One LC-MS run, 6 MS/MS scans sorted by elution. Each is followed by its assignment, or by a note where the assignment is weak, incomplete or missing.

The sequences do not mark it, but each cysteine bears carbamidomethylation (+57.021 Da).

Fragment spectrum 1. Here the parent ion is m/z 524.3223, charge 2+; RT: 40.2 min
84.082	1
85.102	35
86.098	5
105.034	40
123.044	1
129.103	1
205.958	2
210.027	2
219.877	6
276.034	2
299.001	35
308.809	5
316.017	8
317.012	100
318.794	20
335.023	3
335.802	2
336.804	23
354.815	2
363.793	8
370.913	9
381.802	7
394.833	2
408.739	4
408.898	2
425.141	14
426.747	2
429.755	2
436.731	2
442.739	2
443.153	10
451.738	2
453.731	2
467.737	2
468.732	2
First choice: unassigned

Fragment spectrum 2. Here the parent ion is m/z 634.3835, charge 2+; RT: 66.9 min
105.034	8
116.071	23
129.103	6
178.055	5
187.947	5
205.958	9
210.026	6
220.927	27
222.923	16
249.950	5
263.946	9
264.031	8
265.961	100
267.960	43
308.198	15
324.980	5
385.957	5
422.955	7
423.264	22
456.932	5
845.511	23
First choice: KKTVTSTVPPLP - possible
Identified fragments: y1 at 116.071 | y4 at 423.264 | b8 at 845.511 | y3-H2O at 308.198

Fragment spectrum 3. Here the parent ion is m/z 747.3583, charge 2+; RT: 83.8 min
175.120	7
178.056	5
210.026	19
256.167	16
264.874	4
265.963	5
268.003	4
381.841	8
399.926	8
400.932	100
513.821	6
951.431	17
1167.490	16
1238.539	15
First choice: AAIASESFEEFHR - probable
Identified fragments: y1 at 175.120 | y7 at 951.431 | y9 at 1167.490 | y10 at 1238.539 | b3 at 256.167

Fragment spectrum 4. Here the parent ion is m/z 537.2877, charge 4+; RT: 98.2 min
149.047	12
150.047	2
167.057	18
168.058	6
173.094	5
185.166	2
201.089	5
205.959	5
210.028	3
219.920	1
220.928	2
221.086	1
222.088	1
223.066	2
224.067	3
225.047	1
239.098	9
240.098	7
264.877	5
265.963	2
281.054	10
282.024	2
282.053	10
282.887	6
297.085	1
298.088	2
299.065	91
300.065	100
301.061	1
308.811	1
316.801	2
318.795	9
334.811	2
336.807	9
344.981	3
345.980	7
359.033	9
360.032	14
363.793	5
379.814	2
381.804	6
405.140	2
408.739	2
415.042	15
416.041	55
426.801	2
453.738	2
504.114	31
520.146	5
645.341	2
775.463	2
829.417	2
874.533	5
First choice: no peptide assigned

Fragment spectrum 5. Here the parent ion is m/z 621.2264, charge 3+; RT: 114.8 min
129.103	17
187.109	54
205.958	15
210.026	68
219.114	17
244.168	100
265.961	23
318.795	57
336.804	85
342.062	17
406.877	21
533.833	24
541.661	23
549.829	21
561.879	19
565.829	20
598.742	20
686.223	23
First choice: unassigned

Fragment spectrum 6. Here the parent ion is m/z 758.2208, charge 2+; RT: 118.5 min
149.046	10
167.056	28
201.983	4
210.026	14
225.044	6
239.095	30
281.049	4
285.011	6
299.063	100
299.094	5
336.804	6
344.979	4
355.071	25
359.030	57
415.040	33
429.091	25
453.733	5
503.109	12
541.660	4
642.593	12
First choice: no peptide assigned

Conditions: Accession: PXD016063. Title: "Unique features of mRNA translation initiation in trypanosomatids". Species in the dataset: Leishmania tarentolae and Trypanosoma cruzi strain CL Brener. The study determines the cryo-EM structure of the 43S pre-initiation complex from Trypanosoma cruzi and compares features with mammals. Mass spectrometry identified the protein composition of purified initiation complexes, including a kinetoplastid-specific DDX60-like helicase. Proteins were digested with trypsin. Instrument | Q Exactive.